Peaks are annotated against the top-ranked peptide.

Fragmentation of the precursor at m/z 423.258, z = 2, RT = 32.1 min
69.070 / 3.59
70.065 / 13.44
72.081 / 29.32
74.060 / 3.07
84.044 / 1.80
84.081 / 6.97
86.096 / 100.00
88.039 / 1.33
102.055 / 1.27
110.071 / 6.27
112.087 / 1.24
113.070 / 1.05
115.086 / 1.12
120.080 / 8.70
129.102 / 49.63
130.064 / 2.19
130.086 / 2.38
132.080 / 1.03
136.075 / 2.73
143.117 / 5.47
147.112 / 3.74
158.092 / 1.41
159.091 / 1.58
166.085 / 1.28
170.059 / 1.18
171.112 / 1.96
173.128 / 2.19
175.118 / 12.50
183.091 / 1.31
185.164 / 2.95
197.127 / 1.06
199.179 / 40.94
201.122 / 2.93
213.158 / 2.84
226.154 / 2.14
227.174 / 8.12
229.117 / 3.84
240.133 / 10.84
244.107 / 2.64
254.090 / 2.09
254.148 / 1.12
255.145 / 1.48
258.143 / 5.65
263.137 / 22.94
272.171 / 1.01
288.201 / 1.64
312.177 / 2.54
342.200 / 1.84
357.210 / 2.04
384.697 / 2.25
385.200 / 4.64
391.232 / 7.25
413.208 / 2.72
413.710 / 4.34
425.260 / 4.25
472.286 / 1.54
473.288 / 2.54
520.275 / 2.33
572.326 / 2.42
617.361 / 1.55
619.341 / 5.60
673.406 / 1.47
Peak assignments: 166.085 [y(1) +F], 263.137 [y(2) +P], 391.232 [y(3) +K], 520.275 [y(4) +E], 619.341 [y(5) +V], 227.174 [b(2) +II], 199.179 [a(2)], 185.164 [IV-28 internal], 201.122 [VE-28 internal], 213.158 [IV internal], 226.154 [KP internal], 229.117 [VE internal], 240.133 [EK-18 internal], 258.143 [EK internal], 342.200 [IVE internal], 357.210 [VEK internal], 70.065 [imm(P)], 72.081 [imm(V)], 84.044 [imm(E-18)], 84.081 [imm(K-17)], 86.096 [imm(L/I)], 102.055 [imm(E)], 120.080 [imm(F)]
Top candidate: IIVEKPF
Posterior probability: 0.70
Observed mass: 844.501 Da

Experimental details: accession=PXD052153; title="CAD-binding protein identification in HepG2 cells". Sample origin: Homo sapiens. Recorded for this sample: strain: HepG2; material: cell lysate; genotype: stable expression of FLAG-tagged CAD; treatment: pull-down with bait FLAG-CAD; extract: anti-FLAG M2 affinity purification, on-bead tryptic digest. Proteins were subjected to digestion with trypsin. The measurements used Q Exactive as the mass spectrometer and HCD for fragmentation.